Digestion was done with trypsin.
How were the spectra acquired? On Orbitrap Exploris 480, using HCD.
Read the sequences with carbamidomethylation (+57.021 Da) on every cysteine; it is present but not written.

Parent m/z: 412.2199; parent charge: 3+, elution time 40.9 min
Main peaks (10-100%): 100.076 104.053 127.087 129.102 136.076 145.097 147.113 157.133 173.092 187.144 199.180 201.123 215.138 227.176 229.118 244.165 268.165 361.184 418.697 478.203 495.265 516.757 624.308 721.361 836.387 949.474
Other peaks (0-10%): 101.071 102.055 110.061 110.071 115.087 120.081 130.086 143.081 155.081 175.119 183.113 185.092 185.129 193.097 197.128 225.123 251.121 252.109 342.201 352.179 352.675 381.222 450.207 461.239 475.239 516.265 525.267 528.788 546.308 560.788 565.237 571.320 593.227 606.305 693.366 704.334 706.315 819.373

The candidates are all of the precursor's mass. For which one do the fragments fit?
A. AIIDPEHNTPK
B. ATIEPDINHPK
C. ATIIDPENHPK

Pick C, ATIIDPENHPK. The b and y ion matches total 3 for A, 7 for B and 12 for C.

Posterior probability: 99%
Matched peaks:
immonium E 102.06
immonium H 110.07
y1-H2O 129.10
y1-NH3 130.09
a2 145.10
y1 147.11
b2-H2O 155.08
b2 173.09
internal TI-CO 187.14
internal TI-H2O 197.13
internal II-CO 199.18
internal ID-CO 201.12
internal TI 215.14
internal II 227.18
internal ID 229.12
y2 244.17
internal NH 252.11
b3-H2O 268.17
internal IID 342.20
y6-H2O++ 352.18
y6++ 361.18
y3 381.22
y7++ 418.70
y8++ 475.24
internal PENH 478.20
y4 495.27
y5 624.31
y6-NH3 704.33
y6 721.36
y7 836.39
y8 949.47